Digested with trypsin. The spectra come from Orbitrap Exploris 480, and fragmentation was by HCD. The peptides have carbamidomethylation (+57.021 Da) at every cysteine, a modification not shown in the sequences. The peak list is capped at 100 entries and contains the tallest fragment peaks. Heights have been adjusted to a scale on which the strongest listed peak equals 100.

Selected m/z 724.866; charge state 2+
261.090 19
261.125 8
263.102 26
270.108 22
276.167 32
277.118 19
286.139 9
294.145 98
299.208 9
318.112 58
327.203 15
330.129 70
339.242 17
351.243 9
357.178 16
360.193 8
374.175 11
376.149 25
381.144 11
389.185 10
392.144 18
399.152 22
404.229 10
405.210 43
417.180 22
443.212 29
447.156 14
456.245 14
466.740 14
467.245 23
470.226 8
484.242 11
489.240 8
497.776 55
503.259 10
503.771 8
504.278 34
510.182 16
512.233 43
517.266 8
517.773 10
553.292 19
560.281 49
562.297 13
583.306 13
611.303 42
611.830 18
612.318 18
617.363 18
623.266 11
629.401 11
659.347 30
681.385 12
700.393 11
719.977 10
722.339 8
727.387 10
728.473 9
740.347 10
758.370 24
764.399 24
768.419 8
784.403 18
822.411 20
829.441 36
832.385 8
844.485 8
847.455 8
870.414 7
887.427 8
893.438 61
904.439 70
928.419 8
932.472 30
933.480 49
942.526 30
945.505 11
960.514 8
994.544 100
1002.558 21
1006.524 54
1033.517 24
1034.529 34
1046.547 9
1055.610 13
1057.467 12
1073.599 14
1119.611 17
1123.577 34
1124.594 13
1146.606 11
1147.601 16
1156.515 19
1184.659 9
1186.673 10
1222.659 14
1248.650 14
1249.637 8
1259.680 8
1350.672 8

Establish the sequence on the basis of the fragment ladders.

Precursor (2+) at m/z 724.866: neutral mass 1447.717 Da.

Stepping through the y ions from the C-terminus, beginning from water plus a proton (19.018):
y2 276.167: +257.149 = a gap that fits E + K, or R + T (order open)
y3 405.210: +129.043 = E
y4 504.278: +99.068 = V
y5 617.363: +113.085 = L/I
y6 764.399: +147.036 = M(+15.99)
y7 893.438: +129.039 = E
y8 1006.524: +113.086 = L/I
y9 1119.611: +113.087 = L/I
y10 1248.650: +129.039 = E
Gap between the last y ion and the whole peptide (MH+): 200.07 = a gap that fits A + E (order open)

We read the b series from the N-terminus, starting from a proton (1.007):
b ion 330.129: +329.122 = an unresolved gap
b ion 443.212: +113.083 = L/I
b ion 832.385: +389.173 = an unresolved gap

That gives [200.07]ELLEM(ox)LVE[257.149]; these steps do not settle the rest. L = Leu or Ile.

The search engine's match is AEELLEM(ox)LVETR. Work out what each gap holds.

200.07 Da is AE, whose residues add up to 200.080.
257.149 Da is TR, whose residues add up to 257.149.
Calculated mass 1447.723 Da; observed 1447.717 Da.

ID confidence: near certain, 99%
Ion assignments: 276.17 [y2+]; 405.21 [y3+]; 504.28 [y4+]; 617.36 [y5+]; 764.40 [y6+]; 893.44 [y7+]; 1006.52 [y8+]; 503.77 [y8++]; 1119.61 [y9+]; 1248.65 [y10+]; 330.13 [b3+]; 443.21 [b4+]; 832.39 [b7+]; 829.44 [y7-CH4SO+]; 942.53 [y8-CH4SO+]; 1055.61 [y9-CH4SO+]; 1184.66 [y10-CH4SO+]
Probable co-eluting peptide: DFEVSPKPGTVTPYDIITPYNHFVR (4+), giving 263.10 [b2+]; 392.14 [b3+]; 932.47 [y7+]; 1033.52 [y8+]; 1146.61 [y9+]